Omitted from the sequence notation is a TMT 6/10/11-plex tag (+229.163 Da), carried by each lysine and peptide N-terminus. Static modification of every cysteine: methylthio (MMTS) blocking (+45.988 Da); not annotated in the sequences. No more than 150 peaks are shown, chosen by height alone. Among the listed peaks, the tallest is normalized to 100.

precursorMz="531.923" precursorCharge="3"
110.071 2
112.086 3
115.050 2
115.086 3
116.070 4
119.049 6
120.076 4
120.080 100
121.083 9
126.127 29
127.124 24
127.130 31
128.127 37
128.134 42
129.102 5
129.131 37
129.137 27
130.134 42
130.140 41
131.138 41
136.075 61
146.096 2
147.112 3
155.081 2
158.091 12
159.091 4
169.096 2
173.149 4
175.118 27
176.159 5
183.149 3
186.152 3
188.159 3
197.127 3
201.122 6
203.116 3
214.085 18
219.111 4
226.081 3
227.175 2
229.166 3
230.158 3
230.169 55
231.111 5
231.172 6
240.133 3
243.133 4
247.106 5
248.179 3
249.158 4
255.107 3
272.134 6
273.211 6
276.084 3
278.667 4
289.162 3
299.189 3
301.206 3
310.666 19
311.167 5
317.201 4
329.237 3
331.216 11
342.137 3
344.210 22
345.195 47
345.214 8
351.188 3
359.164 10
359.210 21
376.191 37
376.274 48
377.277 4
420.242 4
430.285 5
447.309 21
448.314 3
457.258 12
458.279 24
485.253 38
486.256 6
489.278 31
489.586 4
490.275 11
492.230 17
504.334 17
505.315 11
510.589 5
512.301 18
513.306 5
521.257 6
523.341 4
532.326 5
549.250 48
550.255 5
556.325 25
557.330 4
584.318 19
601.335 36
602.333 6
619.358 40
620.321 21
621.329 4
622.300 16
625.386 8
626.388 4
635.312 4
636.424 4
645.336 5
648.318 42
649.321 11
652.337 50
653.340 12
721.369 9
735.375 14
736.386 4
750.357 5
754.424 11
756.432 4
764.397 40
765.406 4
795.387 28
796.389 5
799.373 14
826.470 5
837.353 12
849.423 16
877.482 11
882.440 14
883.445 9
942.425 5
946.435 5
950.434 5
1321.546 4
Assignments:
175.118 y1 +R
289.162 y2 +N
376.191 y3 +S
489.278 y4 +I
652.337 y5 +Y
799.373 y6 +M(+15.99)
946.435 y7 +F
345.195 b1 +D
492.230 b2 +M(+15.99)
549.250 b3 +G
648.318 b4 +V
795.387 b5 +F
942.425 b6 +M(+15.99)
158.091 y1-17
272.134 y2-17
359.164 y3-17
635.312 y5-17
735.375 y6-64
882.440 y7-64
485.253 b3-64
584.318 b4-64
317.201 a1
521.257 a3
620.321 a4
510.589 p-64^3
201.122 internal IS
112.086 R-17 immonium
120.080 F immonium
136.075 Y immonium
230.169 whole tag
126.127 reporter
127.124 reporter
127.130 reporter
128.127 reporter
128.134 reporter
129.131 reporter
129.137 reporter
130.134 reporter
130.140 reporter
131.138 reporter
121.083 F immonium M+1
231.172 whole tag M+1
486.256 b3-64 M+1
550.255 b3 M+1
621.329 a4 M+1
649.321 b4 M+1
653.340 y5 M+1
796.389 b5 M+1
883.445 y7-64 M+1
Putative IDs:
  DM(+15.99)GVFM(+15.99)YISNR	99%
Bonds covered: 10 of 10; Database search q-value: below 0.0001; Precursor neutral mass: 1592.747 Da

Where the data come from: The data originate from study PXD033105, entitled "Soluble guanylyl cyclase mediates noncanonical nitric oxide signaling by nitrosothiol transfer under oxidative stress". Species in the dataset: Mus musculus and Rattus norvegicus. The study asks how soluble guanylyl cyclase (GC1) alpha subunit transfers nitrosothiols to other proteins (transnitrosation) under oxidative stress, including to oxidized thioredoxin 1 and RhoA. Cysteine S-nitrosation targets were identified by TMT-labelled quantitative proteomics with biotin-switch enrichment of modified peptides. Proteolytic enzyme: trypsin. The mass spectrometer was Q Exactive HF.